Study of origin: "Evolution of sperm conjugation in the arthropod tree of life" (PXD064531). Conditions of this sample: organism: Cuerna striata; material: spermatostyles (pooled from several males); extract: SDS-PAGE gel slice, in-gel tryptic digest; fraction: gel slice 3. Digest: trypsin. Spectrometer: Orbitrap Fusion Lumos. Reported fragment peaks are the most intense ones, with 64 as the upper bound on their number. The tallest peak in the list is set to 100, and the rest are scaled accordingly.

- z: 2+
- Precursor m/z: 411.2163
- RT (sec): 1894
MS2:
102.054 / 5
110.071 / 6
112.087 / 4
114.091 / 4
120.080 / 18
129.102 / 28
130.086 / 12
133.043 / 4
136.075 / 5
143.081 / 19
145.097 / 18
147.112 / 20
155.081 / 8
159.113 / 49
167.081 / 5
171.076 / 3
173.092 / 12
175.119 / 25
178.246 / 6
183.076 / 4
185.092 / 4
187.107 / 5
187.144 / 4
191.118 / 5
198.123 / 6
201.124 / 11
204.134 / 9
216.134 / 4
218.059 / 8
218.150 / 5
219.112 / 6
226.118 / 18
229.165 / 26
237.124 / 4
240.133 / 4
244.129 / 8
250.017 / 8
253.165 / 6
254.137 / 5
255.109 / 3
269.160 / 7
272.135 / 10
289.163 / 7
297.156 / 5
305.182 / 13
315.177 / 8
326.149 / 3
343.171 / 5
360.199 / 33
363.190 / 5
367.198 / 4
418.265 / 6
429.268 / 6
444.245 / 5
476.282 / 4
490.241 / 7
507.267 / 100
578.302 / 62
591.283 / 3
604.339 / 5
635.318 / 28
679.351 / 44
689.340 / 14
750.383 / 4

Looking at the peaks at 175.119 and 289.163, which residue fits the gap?
Observed difference: 114.044. Matching residue: asparagine (N). Residue mass: 114.043.

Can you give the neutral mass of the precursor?
Take the m/z, subtract 1.00728, multiply what remains by 2, and you get 820.418 Da.

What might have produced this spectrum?
AATAFANR
Match confidence: 99%
Close rivals: none

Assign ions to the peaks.
507.267 y4; 578.302 y5; 679.351 y6; 360.199 y3; 175.119 y1; 143.081 b2; 120.080 imm F; 145.097 internal AT-CO; 226.118 b3-H2O; 173.092 internal AT; 272.135 y2-NH3; 155.081 internal AT-H2O; 244.129 b3; 289.163 y2; 490.241 y4-NH3; 219.112 internal AF; 191.118 internal AF-CO; 343.171 y3-NH3; 297.156 b4-H2O; 254.137 y4++; 750.383 y7; 112.087 imm R-NH3; 216.134 a3

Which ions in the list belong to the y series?
y1, y2, y3, y4, y5, y6 and y7.

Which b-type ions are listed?
b2 and b3.

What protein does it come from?
Uncharacterized protein (g.25278, A0A1B6GQI8, Cuerna arida), residues 697 to 704; it is shared, with other genes numbering 2.

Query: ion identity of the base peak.
m/z: 507.267 | Ion: y4 | Description: the last 4 residues (FANR), charge 1+